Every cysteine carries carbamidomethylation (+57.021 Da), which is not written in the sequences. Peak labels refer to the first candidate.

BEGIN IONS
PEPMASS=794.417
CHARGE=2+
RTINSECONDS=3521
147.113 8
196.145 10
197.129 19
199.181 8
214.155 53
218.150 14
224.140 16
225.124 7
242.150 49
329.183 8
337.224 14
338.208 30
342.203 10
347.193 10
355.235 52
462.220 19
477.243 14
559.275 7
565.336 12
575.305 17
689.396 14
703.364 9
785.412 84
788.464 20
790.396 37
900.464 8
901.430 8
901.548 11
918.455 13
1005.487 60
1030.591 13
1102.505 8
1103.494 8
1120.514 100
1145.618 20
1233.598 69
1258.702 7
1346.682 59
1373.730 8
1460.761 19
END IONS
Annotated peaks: 147.11 y1 +K | 218.15 y2 +A | 347.19 y3 +E | 462.22 y4 +D | 575.31 y5 +L | 703.36 y6 +Q | 790.40 y7 +S | 918.46 y8 +Q | 1005.49 y9 +S | 1120.51 y10 +D | 1233.60 y11 +L | 1346.68 y12 +L | 242.15 b2 +QL | 355.24 b3 +L | 329.18 y3-H2O | 901.43 y8-NH3 | 1102.51 y10-H2O | 1103.49 y10-NH3 | 224.14 b2-H2O | 225.12 b2-NH3 | 337.22 b3-H2O | 338.21 b3-NH3 | 565.34 b5-H2O | 214.16 a2 | 785.41 parent-H2O++ | 342.20 LLD internal
Ranked matches:
- QLLLDSQSQLDEAK: 99%
Mods: none
Theoretical neutral mass: 1586.8152 Da
Matched intensity: 81%
Backbone bonds with an ion: 12 of 13
Order not fixed by the main ion series: Q1-L2
Probably mixed in: KSDIDEIVLVGGSTR (2+, m/z 794.93): 477.24 y5 | 559.28 b5 | 689.40 y7 | 788.46 y8 | 900.46 b8 | 901.55 y9 | 1030.59 y10 | 1145.62 y11 | 1258.70 y12 | 1373.73 y13 | 1460.76 y14

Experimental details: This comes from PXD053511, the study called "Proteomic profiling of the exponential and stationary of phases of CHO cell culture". Origin (species): Cricetulus griseus. Recorded for this sample: strain: CHO-K1GS (non-antibody producing); material: cell pellet; medium: CD FortiCHO with 4 mM L-glutamine; treatment: cycloheximide before harvest; dose: 100 µg/ml for 5 min; time: 96 h (exponential phase). Digested with trypsin. Note that the data were acquired on Orbitrap Eclipse with HCD fragmentation.